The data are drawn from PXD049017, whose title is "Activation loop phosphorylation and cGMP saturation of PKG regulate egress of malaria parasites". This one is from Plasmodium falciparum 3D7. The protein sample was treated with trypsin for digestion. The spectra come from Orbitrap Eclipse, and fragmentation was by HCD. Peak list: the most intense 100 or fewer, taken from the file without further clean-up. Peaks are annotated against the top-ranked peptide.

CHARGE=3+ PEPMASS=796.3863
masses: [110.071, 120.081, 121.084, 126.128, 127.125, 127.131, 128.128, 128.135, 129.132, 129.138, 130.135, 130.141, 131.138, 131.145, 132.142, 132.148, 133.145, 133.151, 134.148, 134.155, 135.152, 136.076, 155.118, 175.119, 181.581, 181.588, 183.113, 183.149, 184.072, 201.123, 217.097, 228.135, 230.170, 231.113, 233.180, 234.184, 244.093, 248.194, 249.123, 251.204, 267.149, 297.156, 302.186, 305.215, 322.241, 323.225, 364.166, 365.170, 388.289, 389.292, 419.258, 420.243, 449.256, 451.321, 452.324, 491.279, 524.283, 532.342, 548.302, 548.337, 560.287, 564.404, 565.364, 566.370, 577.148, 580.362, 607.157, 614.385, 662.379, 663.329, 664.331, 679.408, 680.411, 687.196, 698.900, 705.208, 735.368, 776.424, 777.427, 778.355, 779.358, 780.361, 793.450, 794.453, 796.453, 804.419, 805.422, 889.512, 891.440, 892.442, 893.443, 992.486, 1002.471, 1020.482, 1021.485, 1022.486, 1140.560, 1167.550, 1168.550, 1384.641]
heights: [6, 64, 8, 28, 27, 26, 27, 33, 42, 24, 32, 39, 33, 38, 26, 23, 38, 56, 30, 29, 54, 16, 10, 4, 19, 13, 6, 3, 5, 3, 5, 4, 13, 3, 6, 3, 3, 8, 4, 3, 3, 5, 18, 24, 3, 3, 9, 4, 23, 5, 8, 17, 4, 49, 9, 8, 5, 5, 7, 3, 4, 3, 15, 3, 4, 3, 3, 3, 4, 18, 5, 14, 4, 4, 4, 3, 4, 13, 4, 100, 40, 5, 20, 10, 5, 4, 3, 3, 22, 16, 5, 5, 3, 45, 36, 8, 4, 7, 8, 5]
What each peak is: 120.081 [Imm-F], 121.084 [Imm-F iso1], 126.128 [reporter], 127.125 [reporter], 127.131 [reporter], 128.128 [reporter], 128.135 [reporter], 129.132 [reporter], 129.138 [reporter], 130.135 [reporter], 130.141 [reporter], 131.138 [reporter], 131.145 [reporter], 132.142 [reporter], 132.148 [reporter], 133.145 [reporter], 133.151 [reporter], 134.148 [reporter], 134.155 [reporter], 135.152 [reporter], 228.135 [int IN], 244.093 [int AGD], 305.215 [cleaved tag], 420.243 [b1], 451.321 [y1], 452.324 [y1 iso1], 491.279 [b2], 548.302 [b3], 548.337 [y2-NH3], 565.364 [y2], 566.370 [y2 iso1], 662.379 [y3-NH3], 663.329 [b4], 664.331 [b4 iso1], 679.408 [y3], 680.411 [y3 iso1], 776.424 [y4-NH3], 777.427 [y4-NH3 iso1], 778.355 [b5], 779.358 [b5 iso1], 780.361 [b5 iso2], 793.450 [y4], 794.453 [y4 iso1], 889.512 [y5-NH3], 891.440 [b6], 892.442 [b6 iso1], 893.443 [b6 iso2], 992.486 [a7], 1002.471 [b7-H2O], 1020.482 [b7], 1021.485 [b7 iso1], 1022.486 [b7 iso2], 1167.550 [b8], 1168.550 [b8 iso1]
Best hit: (+304.21)-DAGDDIEFFS(+79.97)INNNK(+304.21) (near certain)
Mods: a TMTpro tag on the N-terminus, phosphorylation on S10 and a TMTpro tag on K15
Formula: C89[13C]14H158N21[15N]4O37P
Precursor error: +1.3 ppm
Share of listed intensity explained: 81%
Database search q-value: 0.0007
Protein match: Tyrosine kinase-like protein, putative (PF3D7_0623800, C6KT74)
Taxon: Plasmodium falciparum